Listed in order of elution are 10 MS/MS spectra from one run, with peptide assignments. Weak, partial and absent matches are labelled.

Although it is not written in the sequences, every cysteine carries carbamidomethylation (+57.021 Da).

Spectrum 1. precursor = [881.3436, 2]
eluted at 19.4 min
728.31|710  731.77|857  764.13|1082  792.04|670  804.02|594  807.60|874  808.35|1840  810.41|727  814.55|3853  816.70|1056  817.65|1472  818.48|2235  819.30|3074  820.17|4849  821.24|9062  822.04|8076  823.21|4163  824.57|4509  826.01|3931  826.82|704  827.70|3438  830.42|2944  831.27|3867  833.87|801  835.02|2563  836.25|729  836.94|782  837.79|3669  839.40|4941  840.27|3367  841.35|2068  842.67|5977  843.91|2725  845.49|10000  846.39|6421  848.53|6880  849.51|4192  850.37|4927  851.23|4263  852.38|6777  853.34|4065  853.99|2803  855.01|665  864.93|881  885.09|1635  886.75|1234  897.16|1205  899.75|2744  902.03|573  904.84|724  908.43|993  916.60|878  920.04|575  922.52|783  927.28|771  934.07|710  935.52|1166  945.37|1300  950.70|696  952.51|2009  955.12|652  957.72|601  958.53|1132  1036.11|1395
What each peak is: -
Leading candidate: unidentified

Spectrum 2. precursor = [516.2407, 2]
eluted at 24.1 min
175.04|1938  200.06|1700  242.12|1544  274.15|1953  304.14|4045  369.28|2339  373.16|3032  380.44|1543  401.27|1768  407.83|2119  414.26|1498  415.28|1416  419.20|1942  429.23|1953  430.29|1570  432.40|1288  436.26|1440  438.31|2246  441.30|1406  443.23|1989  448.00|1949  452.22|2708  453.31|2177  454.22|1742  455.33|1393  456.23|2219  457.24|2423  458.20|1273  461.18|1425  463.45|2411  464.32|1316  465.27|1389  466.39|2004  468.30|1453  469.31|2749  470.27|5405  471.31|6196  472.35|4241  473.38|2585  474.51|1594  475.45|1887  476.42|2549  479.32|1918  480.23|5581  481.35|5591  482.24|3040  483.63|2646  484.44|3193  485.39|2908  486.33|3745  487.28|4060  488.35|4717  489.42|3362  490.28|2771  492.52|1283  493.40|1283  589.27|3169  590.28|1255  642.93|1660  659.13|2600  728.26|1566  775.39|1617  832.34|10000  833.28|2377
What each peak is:
  175.04 y1
  200.06 b2
  304.14 y2
  419.20 y3
  443.23 b5
  589.27 y5
  590.28 y5 isotope
  728.26 b8
  775.39 y7
  832.34 y8
  833.28 y8 isotope
Leading candidate: AQGGEGIDER 0.85
Modifications: none
Explained intensity: 19%
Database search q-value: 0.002

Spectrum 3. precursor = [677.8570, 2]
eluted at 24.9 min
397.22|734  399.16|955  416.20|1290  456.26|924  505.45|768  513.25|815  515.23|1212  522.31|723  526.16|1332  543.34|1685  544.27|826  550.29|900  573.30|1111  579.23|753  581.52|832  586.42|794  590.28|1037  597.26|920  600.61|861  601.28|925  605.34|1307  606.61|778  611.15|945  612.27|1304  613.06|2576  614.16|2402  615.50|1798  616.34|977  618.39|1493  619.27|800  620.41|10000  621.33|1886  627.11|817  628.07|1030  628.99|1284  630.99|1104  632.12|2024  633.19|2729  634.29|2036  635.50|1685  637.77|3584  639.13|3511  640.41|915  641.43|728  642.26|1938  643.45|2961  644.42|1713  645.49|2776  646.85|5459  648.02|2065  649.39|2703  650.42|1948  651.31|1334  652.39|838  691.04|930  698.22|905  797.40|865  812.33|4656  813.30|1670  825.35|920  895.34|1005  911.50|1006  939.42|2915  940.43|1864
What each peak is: -
Leading candidate: unknown

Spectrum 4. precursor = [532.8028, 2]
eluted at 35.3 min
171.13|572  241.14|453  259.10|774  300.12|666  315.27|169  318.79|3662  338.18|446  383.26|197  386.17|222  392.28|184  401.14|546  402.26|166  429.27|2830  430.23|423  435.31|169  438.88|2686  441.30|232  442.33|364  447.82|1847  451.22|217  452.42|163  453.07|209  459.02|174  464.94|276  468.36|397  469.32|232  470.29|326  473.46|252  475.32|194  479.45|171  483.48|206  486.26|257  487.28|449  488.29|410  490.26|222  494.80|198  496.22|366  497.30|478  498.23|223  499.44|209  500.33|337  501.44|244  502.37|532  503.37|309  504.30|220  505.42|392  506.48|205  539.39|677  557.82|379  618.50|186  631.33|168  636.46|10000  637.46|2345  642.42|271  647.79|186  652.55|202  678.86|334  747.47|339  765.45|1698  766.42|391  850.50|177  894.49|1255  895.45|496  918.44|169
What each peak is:
  171.13 b2
  300.12 b3
  318.79 y6++
  401.14 a4
  429.27 b4
  430.23 b4 isotope
  438.88 y8-H2O++
  442.33 y4
  447.82 y8++
  497.30 y9++
  539.39 y5
  636.46 y6
  637.46 y6 isotope
  747.47 y7-H2O
  765.45 y7
  766.42 y7 isotope
  894.49 y8
  895.45 y8 isotope
Leading candidate: AVEEPPPVVK 0.98
Modifications: none
Explained intensity: 71%
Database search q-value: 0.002

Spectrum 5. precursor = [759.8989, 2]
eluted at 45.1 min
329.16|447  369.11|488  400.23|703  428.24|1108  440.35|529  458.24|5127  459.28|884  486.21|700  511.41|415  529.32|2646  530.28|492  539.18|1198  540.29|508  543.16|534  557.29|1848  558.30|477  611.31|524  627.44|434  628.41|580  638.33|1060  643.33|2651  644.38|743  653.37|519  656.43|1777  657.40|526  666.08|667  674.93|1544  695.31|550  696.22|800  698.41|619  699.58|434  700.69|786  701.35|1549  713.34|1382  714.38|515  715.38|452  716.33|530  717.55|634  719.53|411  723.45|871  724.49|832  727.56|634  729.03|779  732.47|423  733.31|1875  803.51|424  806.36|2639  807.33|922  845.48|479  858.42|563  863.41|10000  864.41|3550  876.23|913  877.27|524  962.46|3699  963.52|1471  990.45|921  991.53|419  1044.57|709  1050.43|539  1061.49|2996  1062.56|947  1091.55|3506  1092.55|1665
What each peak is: -
Leading candidate: not identified

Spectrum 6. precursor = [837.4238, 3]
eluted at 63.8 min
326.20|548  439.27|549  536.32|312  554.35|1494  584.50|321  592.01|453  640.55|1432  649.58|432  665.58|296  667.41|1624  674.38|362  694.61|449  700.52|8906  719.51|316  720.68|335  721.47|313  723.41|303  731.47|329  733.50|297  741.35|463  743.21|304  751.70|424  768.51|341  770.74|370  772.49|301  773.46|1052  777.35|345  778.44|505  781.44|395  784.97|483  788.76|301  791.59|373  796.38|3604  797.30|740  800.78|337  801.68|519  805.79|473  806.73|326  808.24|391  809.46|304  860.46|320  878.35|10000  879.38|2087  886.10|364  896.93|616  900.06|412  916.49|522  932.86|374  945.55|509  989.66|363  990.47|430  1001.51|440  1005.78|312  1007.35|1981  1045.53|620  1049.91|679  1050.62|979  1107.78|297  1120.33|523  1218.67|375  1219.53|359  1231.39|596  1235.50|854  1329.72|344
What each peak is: -
Leading candidate: no peptide assigned

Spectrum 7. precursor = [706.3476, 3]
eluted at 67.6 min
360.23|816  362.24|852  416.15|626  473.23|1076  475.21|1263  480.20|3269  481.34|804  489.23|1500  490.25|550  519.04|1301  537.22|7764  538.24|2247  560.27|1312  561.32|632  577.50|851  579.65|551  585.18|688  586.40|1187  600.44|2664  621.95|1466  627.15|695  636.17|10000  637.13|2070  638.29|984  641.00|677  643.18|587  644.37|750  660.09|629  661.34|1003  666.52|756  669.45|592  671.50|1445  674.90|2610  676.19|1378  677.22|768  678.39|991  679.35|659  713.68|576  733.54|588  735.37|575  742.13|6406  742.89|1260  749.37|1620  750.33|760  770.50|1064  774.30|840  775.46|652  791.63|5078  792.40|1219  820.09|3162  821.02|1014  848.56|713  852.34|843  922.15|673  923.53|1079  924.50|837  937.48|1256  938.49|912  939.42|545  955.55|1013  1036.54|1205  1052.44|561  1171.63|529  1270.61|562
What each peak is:
  600.44 y5-H2O or y17+++
  774.30 b8
  848.56 y7
  922.15 b18++
Leading candidate: NGM[Oxidation]TGPISGNNIPTEQTNKK 0.65

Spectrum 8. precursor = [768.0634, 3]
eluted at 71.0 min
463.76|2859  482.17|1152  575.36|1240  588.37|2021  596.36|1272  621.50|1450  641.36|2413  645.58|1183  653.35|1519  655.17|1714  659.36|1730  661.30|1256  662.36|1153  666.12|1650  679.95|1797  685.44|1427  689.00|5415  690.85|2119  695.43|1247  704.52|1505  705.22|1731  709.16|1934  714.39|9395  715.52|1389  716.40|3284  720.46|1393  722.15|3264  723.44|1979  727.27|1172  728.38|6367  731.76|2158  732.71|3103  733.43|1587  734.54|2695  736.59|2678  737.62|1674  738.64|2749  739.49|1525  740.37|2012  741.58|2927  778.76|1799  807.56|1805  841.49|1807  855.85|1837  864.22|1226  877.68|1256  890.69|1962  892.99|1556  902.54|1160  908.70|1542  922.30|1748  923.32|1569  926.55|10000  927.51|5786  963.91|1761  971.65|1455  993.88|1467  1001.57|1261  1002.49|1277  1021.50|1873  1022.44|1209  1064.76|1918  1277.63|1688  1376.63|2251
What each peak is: -
Leading candidate: no confident match

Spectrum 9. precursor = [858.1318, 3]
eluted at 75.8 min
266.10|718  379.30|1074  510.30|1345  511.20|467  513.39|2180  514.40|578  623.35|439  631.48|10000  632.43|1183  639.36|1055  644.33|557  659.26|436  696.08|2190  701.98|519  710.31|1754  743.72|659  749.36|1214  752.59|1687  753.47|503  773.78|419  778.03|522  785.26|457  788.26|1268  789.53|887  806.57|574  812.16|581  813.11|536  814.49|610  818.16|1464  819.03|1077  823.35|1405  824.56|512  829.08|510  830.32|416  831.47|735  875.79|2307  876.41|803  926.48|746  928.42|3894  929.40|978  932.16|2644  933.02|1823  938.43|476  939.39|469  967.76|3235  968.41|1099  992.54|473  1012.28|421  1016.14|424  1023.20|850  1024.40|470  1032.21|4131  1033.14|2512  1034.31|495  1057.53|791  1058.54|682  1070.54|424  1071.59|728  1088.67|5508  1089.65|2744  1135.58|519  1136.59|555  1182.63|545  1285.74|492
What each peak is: -
Leading candidate: none found

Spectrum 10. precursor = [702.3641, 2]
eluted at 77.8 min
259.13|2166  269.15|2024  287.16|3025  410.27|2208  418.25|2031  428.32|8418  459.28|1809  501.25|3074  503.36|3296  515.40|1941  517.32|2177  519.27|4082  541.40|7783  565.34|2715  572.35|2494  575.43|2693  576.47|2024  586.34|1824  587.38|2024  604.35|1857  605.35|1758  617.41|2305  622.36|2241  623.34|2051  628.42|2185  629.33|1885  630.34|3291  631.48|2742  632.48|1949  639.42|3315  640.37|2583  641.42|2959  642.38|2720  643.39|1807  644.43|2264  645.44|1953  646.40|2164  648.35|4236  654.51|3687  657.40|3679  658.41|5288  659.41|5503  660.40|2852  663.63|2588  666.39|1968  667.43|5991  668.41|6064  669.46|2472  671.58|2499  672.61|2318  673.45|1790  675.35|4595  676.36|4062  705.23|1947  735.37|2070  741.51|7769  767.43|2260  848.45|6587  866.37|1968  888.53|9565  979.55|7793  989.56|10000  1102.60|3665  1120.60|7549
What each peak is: -
Leading candidate: unassigned

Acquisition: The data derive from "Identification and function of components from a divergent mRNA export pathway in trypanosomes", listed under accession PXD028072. Sample organism: Trypanosoma cruzi Dm28c. The sample: strain: Dm28c; genotype: wild type. The protease used was trypsin. MS instrument: LTQ Orbitrap XL ETD. The fragment scans are low resolution (about ±0.5 m/z).